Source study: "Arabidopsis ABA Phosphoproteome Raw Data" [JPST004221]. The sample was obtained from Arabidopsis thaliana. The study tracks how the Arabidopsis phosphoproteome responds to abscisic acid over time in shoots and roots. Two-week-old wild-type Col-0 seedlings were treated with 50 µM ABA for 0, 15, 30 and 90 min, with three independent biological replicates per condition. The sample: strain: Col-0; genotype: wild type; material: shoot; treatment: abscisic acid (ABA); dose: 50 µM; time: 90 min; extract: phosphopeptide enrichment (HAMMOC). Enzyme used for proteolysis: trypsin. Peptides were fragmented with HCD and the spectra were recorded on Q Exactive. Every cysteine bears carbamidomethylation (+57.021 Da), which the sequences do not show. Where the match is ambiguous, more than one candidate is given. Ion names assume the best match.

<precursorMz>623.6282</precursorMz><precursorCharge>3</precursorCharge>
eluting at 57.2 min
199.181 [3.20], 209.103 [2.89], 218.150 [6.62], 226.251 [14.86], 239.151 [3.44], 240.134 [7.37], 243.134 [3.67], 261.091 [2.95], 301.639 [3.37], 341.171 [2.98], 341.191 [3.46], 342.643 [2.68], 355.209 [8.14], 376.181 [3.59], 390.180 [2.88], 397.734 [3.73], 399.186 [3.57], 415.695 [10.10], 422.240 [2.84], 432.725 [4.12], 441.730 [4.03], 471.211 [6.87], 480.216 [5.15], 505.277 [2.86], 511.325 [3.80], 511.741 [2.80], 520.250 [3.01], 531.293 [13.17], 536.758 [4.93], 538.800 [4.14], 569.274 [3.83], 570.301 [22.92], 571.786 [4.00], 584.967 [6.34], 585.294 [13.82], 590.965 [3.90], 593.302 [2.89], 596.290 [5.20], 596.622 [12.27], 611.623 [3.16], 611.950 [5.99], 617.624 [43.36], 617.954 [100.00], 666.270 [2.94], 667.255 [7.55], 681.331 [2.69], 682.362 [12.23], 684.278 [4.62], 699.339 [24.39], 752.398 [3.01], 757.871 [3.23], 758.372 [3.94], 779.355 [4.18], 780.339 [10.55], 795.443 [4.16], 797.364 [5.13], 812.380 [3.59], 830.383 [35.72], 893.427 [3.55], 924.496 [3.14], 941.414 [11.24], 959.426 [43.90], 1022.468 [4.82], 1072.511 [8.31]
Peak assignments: 209.103 -> int(HA) | 218.150 -> y2 | 239.151 -> b2-H2O | 240.134 -> b2-NH3 | 243.134 -> int(LE) | 261.091 -> int(EM) | 341.171 -> y6-H2O++ | 342.643 -> b5++ | 355.209 -> y3 | 390.180 -> b6-H2O++ | 399.186 -> b6++ | 415.695 -> y7++ | 471.211 -> y8-H2O++ | 480.216 -> y8++ | 511.741 -> b8-NH3++ | 520.250 -> b8++ | 536.758 -> y9++ | 570.301 -> y5 | 590.965 -> p-H3PO4+++ | 593.302 -> y10++ | 617.624 -> p-H2O+++ | 617.954 -> p-NH3+++ | 666.270 -> b5-H2O | 667.255 -> b5-NH3 | 681.331 -> y6-H2O | 684.278 -> b5 | 699.339 -> y6 | 757.871 -> y13-H3PO4++ | 758.372 -> y13-H3PO4++ M+1 | 779.355 -> b6-H2O | 780.339 -> b6-NH3 | 797.364 -> b6 | 812.380 -> y7-H2O | 830.383 -> y7 | 893.427 -> b7-NH3 | 941.414 -> y8-H2O | 959.426 -> y8 | 1022.468 -> b8-NH3 | 1072.511 -> y9
Possible identities:
1. QKS(ph)LM(ox)LLEMESQHAK: 99%
Mods: phosphorylation on S3 and oxidation on M5
Chemical formula: C75H130N21O28PS2
Calculated monoisotopic mass: 1867.8573 Da
Cleavages seen: 8 of 14
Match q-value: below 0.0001
Observed mass: 1867.863 Da
Stretches of unproven order: Q1-M5, S11-Q12, A14-K15